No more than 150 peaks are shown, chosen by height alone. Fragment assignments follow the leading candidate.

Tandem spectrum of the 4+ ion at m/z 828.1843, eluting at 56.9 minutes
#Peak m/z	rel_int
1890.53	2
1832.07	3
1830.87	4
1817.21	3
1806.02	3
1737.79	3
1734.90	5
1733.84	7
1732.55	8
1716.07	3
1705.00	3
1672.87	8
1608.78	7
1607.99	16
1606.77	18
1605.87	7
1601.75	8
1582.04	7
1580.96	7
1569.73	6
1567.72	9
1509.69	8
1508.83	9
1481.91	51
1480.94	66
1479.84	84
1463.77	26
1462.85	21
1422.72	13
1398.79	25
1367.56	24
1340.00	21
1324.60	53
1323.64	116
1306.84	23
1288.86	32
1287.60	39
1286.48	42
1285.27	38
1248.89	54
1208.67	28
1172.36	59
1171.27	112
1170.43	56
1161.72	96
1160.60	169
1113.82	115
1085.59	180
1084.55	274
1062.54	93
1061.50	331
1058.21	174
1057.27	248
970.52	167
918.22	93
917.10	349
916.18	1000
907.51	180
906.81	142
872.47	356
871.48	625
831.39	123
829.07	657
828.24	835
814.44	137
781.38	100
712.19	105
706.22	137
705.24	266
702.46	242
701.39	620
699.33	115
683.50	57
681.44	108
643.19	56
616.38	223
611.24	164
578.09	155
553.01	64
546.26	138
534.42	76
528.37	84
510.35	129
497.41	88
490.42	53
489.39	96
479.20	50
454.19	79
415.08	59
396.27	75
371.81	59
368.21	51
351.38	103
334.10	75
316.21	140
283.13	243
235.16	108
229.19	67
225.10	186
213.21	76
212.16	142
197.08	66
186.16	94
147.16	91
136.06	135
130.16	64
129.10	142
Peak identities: y1-18 = 129.10, y1 = 147.16, a2 = 197.08, b2 = 225.10, y6^2 = 351.38, b7^2 = 371.81, y4 = 489.39, b5 = 546.26, b16^3 = 578.09, b17^3 = 611.24, b6 = 643.19, b19^3 = 681.44, y6 = 701.39, y6 isotope = 702.46, b20^3 = 705.24, b8-18 = 781.38, y7 = 814.44, y8 = 871.48, y8 isotope = 872.47, b17^2 = 916.18, y9 = 970.52, b20^2 = 1057.27, y10 = 1084.55, y10 isotope = 1085.59, b21^2 = 1113.82, b22^2 = 1170.43, b24^2 = 1248.89, y14-17 = 1462.85, y14 = 1479.84, y14 isotope = 1480.94, b17 = 1830.87
Putative IDs:
  HSPSHPVGPKPHLDNMVPNALNVGLPDLQTK, almost certain
Calculated monoisotopic mass: 3308.7088 Da | Explained intensity: 47% | Bonds covered: 15 of 30 | Protein's organism: Homo sapiens | Measured neutral mass: 3308.708 Da

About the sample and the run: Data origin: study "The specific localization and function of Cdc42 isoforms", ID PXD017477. Organism(s): Homo sapiens. Recorded for this sample: strain: HEK; material: cell lysate; extract: GFP-Trap immunoprecipitation, on-bead trypsin/LysC digest; time: 2 days after transfection. Cleaved with trypsin. Spectra from Orbitrap Fusion, fragmentation method HCD. Fragment tolerance: 0.5 m/z.